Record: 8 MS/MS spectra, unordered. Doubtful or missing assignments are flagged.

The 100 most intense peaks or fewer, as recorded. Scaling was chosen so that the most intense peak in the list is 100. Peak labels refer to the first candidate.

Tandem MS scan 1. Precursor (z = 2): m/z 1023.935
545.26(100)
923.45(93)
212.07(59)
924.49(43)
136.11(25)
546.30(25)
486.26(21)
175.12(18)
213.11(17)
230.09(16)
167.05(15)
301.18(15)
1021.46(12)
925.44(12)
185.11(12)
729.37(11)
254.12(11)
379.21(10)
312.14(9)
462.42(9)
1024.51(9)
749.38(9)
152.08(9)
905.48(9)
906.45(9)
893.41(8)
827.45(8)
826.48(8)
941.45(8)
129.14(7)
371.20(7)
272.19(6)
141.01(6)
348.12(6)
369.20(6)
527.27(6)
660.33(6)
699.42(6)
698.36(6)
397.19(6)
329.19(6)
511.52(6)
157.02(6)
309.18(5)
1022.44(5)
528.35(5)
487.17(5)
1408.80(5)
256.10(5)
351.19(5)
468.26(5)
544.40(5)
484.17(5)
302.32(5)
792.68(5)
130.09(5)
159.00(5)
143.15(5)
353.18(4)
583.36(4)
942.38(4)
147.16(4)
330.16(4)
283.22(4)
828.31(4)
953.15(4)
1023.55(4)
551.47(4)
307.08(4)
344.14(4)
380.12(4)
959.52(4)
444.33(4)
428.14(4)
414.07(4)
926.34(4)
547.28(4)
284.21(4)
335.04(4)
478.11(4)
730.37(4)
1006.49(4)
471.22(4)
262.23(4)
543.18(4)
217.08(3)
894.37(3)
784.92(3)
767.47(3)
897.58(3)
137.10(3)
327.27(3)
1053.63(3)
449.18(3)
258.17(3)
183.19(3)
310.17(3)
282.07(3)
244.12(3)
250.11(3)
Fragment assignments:
175.12 y1+ +R
545.26 y5+
660.33 y6+ +D
827.45 y7+ +S[Phospho]
1021.46 y9+ +PP
159.00 b2+ +AS
230.09 b3+ +A
329.19 b4+ +V
272.19 y2-H2O+
344.14 y3-NH3+
527.27 y5-H2O+
729.37 y7-H3PO4+
826.48 y8-H3PO4+
923.45 y9-H3PO4+
141.01 b2-H2O+
212.07 b3-H2O+
312.14 b4-NH3+
893.41 b10-H2O+
301.18 a4+
546.30 y5+ 13C
730.37 y7-H3PO4+ 13C
828.31 y7+ 13C
894.37 b10-H2O+ 13C
924.49 y9-H3PO4+ 13C
1022.44 y9+ 13C
Best candidate: ASAVPDPSSVDPPS[Phospho]DPSADR, 0.98
Modified residues: phosphorylation on S14 | Bonds covered: 8 of 19 | Organism: Mus musculus | Order not fixed by the main ion series: A1-S2, P5-D11, P16-D19

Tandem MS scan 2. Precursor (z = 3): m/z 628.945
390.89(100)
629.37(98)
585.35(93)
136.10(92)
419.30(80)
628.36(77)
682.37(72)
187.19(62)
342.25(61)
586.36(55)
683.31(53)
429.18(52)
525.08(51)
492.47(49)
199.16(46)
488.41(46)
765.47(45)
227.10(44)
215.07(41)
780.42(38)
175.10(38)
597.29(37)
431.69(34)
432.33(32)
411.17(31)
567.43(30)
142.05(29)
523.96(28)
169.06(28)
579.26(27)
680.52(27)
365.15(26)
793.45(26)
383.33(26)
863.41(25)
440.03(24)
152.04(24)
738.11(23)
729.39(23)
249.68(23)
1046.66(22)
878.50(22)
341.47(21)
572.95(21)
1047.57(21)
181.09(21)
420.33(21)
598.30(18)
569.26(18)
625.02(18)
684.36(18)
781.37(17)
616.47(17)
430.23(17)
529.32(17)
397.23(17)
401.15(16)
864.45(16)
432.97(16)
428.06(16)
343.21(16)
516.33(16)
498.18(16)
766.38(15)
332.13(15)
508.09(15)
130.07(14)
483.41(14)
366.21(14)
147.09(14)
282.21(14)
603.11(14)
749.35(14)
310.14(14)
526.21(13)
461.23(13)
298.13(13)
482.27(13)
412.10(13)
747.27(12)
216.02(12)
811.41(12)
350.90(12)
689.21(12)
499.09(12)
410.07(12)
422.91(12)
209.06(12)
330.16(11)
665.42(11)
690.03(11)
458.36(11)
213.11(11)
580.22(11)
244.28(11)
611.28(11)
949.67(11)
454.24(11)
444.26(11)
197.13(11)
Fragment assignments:
175.10 y1+ +R
419.30 y3+ +PF
683.31 y5+ +PS[Phospho]
780.42 y6+ +P
390.89 y6++
665.42 y11++
215.07 b2+ +LT
811.41 b8+
569.26 y4-NH3+
585.35 y5-H3PO4+
682.37 y6-H3PO4+
863.41 y7-H3PO4+
432.33 y7-H3PO4++
197.13 b2-H2O+
793.45 b8-H2O+
187.19 a2+
420.33 y3+ 13C
684.36 y5+ 13C
781.37 y6+ 13C
864.45 y7-H3PO4+ 13C
Best candidate: LTPEDSPALT[Phospho]PPS[Phospho]PFR, 0.90 / LTPEDS[Phospho]PALTPPS[Phospho]PFR, 0.10
Modified residues: phosphorylation on T10 and phosphorylation on S13 | Bonds covered: 7 of 15 | Organism: Mus musculus | Order not fixed by the main ion series: L1-T2, P3-D5, S6-A8, L9-T10, P12-S13, P14-F15

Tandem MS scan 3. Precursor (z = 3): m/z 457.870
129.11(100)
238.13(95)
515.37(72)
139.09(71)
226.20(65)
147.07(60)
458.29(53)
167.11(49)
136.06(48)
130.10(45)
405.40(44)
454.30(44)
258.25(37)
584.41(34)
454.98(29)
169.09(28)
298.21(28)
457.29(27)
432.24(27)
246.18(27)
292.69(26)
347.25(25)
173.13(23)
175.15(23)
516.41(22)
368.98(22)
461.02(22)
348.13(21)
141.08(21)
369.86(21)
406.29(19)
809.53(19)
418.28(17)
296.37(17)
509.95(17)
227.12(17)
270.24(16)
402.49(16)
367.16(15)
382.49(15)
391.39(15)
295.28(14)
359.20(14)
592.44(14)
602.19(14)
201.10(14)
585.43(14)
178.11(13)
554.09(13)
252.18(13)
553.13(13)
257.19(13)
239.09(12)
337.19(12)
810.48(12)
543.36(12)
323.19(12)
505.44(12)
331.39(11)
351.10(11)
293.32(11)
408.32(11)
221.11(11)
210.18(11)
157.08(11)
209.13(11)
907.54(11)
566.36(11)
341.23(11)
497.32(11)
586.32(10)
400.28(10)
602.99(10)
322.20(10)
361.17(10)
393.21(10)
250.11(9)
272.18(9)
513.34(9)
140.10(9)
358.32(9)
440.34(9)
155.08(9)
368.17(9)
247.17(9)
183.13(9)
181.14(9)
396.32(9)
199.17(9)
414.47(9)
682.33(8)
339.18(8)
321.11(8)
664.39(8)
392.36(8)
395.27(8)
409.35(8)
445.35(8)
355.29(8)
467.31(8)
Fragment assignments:
147.07 y1+ +K
246.18 y2+ +V
347.25 y3+ +T
418.28 y4+ +A
515.37 y5+ +P
258.25 y5++
682.33 y6+ +S[Phospho]
907.54 y8+ +PK
454.30 y8++
513.34 b9++
129.11 y1-H2O+
167.11 b2-H3PO4+
238.13 b3-H3PO4+
367.16 b4-H3PO4+
405.40 y8-H3PO4++ or y7++
516.41 y5+ 13C
Best candidate: S[Phospho]PAEPKS[Phospho]PATVK, 0.99
Modified residues: phosphorylation on S1 and phosphorylation on S7 | Bonds covered: 7 of 11 | Organism: Mus musculus | Order not fixed by the main ion series: S1-E4, P5-K6

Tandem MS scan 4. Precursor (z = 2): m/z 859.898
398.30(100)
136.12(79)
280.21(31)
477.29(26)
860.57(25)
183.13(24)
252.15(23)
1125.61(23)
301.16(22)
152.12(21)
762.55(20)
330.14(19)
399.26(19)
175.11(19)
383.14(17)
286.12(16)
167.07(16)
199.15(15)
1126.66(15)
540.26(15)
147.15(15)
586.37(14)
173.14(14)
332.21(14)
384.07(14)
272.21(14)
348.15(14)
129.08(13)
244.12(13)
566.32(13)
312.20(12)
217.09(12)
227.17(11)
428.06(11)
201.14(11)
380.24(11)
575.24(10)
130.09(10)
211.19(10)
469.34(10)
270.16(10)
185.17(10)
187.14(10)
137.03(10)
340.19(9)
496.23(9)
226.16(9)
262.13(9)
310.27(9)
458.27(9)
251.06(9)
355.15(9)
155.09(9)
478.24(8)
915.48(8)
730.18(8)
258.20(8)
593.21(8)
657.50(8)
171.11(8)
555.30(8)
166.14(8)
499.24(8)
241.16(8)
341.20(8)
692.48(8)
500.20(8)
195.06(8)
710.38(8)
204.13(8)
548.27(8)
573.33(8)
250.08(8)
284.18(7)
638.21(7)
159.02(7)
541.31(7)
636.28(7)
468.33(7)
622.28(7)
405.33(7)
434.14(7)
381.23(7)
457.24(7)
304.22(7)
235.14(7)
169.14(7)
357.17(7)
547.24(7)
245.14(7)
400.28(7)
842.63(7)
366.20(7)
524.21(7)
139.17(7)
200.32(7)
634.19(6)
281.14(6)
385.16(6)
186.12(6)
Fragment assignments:
147.15 y1+ +K
204.13 y2+ +G
301.16 y3+ +P
398.30 y4+ +P
499.24 y5+ +T
586.37 y6+ +S
657.50 y7+ +A
915.48 y9+ +EE
458.27 y9++
1125.61 y11+ +PL
217.09 b2+ +TD
384.07 b3+ +S[Phospho]
187.14 y2-NH3+
284.18 y3-NH3+
380.24 y4-H2O+
199.15 b2-H2O+
286.12 b3-H3PO4+
366.20 b3-H2O+
383.14 b4-H3PO4+
496.23 b5-H3PO4+
566.32 a5+
399.26 y4+ 13C
1126.66 y11+ 13C
Best candidate: TDS[Phospho]PLPLEEASTPPGK, 0.98
Modified residues: phosphorylation on S3 | Bonds covered: 11 of 15 | Organism: Mus musculus | Order not fixed by the main ion series: T1-D2, P4-L5, P6-L7

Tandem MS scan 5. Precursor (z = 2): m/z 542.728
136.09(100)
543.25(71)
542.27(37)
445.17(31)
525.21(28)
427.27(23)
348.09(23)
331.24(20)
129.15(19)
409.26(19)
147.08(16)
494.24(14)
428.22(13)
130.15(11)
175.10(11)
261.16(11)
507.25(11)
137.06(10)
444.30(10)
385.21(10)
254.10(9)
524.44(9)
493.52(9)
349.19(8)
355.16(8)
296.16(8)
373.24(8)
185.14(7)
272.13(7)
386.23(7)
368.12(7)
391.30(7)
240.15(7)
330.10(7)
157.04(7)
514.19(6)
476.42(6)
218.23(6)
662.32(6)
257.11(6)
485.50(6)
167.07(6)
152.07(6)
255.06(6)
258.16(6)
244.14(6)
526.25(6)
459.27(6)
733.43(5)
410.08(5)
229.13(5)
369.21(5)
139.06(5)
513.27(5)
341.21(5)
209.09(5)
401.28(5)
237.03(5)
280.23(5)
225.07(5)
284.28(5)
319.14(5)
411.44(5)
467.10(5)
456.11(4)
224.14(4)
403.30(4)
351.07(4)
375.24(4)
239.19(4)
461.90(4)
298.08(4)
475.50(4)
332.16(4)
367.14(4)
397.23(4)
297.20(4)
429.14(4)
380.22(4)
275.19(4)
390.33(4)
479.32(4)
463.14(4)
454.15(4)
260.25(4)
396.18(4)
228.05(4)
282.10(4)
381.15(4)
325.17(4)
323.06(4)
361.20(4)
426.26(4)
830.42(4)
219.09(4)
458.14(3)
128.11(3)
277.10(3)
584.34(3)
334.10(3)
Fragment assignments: none
Best candidate: unknown

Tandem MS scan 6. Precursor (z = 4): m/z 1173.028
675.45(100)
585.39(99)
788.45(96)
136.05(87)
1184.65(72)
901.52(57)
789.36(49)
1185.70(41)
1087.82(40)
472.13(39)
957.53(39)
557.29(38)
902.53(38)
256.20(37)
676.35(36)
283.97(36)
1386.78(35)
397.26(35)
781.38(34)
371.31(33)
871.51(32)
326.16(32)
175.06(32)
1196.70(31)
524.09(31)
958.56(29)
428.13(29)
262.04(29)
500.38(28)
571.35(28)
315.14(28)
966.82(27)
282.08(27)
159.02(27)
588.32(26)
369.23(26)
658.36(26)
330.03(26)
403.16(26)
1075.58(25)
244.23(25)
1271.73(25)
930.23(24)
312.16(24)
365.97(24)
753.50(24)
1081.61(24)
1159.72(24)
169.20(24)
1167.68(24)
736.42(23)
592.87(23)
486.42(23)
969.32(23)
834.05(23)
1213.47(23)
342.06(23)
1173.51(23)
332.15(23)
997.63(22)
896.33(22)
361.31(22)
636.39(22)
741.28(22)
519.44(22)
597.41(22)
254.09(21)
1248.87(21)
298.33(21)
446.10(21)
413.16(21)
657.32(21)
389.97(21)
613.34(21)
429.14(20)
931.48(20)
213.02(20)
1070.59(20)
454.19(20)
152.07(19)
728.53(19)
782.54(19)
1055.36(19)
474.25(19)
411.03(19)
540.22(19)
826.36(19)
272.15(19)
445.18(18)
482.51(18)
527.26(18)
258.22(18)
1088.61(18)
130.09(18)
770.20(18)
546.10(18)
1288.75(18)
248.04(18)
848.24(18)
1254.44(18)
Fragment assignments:
175.06 y1+ +R
262.04 y2+ +S
361.31 y3+ +V
474.25 y4+ +L
588.32 y5+ +N
675.45 y6+ +S
788.45 y7+ +L
901.52 y8+ +L
1087.82 y9+ +W
1184.65 y10+ +P
592.87 y10++
1271.73 y11+ +S
636.39 y11++
1386.78 y12+ +D
254.09 b2+ +RP
472.13 b4+ +AF
585.39 b5+ +L
781.38 b7+ +PV
1081.61 b10+ +GQD
1196.70 b11+ +D
1248.87 b23++
571.35 y5-NH3+
657.32 y6-H2O+
658.36 y6-NH3+
1070.59 y9-NH3+
1167.68 y10-NH3+
454.19 b4-H2O+
136.05 imm. Y
159.02 imm. W
676.35 y6+ 13C
782.54 b7+ 13C
789.36 y7+ 13C
902.53 y8+ 13C
1185.70 y10+ 13C
Best candidate: RPAFLPVGQDDTNSEYESGSESEPDLS[Phospho]EDADSPWLLSNLVSR, 0.20 / RPAFLPVGQDDTNS[Phospho]EYESGSESEPDLSEDADSPWLLSNLVSR, 0.15 / RPAFLPVGQDDTNSEYESGSES[Phospho]EPDLSEDADSPWLLSNLVSR, 0.15 / RPAFLPVGQDDTNSEYES[Phospho]GSESEPDLSEDADSPWLLSNLVSR, 0.15

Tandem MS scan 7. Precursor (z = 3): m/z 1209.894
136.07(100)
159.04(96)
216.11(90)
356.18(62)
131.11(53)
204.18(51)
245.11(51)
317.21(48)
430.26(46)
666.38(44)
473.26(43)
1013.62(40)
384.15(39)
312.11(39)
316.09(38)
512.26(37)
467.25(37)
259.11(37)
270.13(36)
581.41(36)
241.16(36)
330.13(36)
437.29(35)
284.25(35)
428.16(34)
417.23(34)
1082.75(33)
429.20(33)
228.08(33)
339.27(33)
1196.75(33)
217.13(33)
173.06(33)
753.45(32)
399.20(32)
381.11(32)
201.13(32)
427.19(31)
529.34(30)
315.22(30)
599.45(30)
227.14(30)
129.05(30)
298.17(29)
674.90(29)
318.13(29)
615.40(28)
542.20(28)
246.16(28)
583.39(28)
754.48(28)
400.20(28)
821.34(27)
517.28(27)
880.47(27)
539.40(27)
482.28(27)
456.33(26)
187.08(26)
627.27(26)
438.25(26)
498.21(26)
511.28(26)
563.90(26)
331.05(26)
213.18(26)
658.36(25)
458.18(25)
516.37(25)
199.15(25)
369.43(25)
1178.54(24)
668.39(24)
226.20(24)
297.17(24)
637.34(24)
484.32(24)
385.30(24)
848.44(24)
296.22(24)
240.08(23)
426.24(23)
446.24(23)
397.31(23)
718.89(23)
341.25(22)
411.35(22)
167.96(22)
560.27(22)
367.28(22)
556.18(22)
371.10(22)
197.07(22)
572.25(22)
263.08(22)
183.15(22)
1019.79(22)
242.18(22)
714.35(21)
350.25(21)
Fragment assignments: none
Best candidate: no confident match

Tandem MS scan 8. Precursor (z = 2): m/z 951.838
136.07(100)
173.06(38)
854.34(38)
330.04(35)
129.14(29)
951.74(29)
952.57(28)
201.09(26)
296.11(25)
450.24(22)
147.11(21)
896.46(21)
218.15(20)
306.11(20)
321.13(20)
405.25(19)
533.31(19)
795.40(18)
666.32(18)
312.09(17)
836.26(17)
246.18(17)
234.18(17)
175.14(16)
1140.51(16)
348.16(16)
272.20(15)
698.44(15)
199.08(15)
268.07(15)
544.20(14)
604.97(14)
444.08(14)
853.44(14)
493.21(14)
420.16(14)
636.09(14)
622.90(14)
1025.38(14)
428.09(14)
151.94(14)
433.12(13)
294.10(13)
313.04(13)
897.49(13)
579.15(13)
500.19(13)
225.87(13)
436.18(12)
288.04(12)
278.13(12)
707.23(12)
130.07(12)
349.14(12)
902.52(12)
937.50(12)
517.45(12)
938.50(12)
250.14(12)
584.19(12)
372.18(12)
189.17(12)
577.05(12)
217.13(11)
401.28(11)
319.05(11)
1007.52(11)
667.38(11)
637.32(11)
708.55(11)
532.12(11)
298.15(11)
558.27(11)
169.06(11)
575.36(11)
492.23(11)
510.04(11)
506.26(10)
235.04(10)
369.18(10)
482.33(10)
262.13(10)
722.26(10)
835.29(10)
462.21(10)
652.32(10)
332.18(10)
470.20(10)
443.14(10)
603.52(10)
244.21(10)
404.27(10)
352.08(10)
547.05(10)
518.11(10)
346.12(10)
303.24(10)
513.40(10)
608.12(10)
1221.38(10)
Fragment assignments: none
Best candidate: not identified

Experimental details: Sample species: Mus musculus. Tandem mass spectra were obtained on Orbitrap Fusion Lumos. Fragment tolerance: 0.5 m/z.